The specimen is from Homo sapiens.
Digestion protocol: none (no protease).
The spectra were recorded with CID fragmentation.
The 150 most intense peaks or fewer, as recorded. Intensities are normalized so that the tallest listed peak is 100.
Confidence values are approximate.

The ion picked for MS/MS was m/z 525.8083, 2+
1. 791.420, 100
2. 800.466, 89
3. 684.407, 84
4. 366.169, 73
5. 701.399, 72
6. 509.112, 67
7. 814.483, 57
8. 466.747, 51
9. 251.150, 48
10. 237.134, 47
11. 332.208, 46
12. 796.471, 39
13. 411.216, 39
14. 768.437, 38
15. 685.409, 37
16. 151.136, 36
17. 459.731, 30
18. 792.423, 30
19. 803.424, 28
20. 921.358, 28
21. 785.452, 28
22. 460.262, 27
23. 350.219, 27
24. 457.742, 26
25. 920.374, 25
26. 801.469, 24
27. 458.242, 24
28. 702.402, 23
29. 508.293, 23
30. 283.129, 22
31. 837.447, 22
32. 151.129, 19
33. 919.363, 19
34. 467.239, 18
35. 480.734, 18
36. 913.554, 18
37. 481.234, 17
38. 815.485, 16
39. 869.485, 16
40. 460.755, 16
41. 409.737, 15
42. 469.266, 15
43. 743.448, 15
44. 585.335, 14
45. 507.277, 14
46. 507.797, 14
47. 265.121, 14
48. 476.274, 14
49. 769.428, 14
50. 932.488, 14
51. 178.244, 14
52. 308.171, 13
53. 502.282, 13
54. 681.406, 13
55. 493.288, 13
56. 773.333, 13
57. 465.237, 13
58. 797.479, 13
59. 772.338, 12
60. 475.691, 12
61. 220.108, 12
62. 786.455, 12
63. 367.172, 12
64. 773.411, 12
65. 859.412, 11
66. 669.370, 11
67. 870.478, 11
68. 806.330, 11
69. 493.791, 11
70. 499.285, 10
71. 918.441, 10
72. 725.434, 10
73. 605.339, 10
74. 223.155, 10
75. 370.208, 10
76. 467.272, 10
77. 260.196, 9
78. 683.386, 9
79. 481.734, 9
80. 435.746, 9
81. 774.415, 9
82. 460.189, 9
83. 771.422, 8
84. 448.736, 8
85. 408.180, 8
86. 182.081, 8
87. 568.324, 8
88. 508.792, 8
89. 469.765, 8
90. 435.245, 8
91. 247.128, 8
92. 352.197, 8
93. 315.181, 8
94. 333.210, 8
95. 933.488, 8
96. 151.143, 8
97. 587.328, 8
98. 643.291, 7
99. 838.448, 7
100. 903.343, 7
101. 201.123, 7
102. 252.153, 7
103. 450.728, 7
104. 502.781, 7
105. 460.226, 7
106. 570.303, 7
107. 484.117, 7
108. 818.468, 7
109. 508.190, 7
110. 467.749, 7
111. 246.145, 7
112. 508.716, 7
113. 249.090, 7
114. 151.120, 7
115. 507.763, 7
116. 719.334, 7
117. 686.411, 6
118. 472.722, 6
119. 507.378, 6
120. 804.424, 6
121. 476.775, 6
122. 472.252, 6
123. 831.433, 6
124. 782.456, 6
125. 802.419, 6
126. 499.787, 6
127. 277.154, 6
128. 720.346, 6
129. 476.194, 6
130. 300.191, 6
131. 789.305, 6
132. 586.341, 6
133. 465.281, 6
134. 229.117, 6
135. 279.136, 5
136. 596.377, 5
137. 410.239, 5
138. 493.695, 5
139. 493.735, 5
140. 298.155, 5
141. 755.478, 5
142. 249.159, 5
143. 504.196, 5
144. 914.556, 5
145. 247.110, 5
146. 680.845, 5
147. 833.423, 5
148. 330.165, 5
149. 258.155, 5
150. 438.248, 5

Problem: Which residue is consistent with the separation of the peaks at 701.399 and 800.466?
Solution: With a residue mass of 99.068, valine (V) matches the gap of 99.067.

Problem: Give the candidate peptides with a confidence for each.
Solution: HLVPASWKL, 0.99

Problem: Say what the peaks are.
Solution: a2 = 223.155 | b2 = 251.150 | b2 isotope = 252.153 | y4-H2O++ = 258.155 | y2 = 260.196 | b3-H2O = 332.208 | b3-H2O isotope = 333.210 | b3 = 350.219 | b8++ = 460.262 | internal-PASWK = 570.303 | b6-H2O = 587.328 | b6 = 605.339 | y6-H2O = 683.386 | y6 = 701.399 | y6 isotope = 702.402 | b7-H2O = 773.411 | b7-H2O isotope = 774.415 | y7-H2O = 782.456 | b7 = 791.420 | b7 isotope = 792.423 | y7 = 800.466 | y7 isotope = 801.469 | y8 = 913.554 | y8 isotope = 914.556
Likely interfering peptide: VHAFLIHTL [z=2] - b2 = 237.134 | b3 = 308.171 | y3 = 370.208 | b5 = 568.324 | y5 = 596.377 | b6 = 681.406 | y6 = 743.448 | y7 = 814.483 | b7 = 818.468